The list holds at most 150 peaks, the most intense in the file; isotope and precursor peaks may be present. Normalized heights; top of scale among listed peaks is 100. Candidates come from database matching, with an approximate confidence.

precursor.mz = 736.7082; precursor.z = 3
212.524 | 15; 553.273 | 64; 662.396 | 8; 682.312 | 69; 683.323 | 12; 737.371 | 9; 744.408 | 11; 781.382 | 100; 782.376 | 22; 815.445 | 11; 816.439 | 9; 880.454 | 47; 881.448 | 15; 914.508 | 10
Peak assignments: y5 553.273, y6 +E 682.312, y7 +V 781.382, y8 +V 880.454, b7 744.408, b8 +A 815.445, b9 +V 914.508
Interpretation: LKNAM(+15.99)VAAVNDGQVVEGGYTR - 0.90
Bonds covered: 7 of 20
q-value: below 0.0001
Neutral mass: 2207.103 Da
Order not fixed by the main ion series: L1-A7, N10-Q13, G17-R21

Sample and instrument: The sample under study is from Microbacterium sp. The digest was prepared with trypsin. What were the spectra measured on? Q Exactive HF.